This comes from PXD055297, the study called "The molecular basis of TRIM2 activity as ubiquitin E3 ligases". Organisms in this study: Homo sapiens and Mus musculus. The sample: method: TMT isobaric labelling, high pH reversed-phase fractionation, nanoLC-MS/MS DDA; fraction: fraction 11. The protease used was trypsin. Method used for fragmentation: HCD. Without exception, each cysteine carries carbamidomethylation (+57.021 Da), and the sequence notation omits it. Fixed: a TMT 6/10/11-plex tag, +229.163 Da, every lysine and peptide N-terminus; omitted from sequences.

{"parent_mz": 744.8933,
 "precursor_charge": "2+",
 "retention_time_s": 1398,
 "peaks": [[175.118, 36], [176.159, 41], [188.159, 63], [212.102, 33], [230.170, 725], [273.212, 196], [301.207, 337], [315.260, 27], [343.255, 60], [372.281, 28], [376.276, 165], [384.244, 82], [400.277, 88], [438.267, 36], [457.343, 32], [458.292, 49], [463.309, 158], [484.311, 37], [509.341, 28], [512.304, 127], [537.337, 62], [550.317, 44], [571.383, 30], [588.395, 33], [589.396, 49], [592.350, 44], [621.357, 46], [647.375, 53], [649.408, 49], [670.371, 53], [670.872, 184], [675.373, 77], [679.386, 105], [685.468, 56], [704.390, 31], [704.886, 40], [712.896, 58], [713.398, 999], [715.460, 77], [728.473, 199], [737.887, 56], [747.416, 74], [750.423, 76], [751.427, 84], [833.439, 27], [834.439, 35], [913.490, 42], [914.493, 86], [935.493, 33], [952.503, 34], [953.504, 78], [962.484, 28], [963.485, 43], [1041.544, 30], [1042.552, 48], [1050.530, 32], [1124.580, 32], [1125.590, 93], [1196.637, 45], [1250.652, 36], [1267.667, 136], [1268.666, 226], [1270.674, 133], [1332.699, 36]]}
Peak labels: 230.170 [intact tag], 273.212 [a1], 301.207 [b1], 376.276 [y1], 384.244 [b2-CH4SO], 463.309 [y2], 512.304 [b3-CH4SO], 592.350 [y3], 675.373 [b4-CH4SO], 679.386 [y4], 712.896 [prec-CH4SO^2], 750.423 [y5], 833.439 [b6-CH4SO], 913.490 [y6], 962.484 [b7-CH4SO], 1041.544 [y7], 1124.580 [y8-CH4SO]
First choice: AM[Oxidation]QYASESK (99%)
Formula: C58[13C]8H107N13[15N]2O21S; Calculated mass: 1487.7696 Da; Explained intensity: 37%; Bonds covered: 8 of 8; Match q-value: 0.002; Cleavage: one end was not made by the enzyme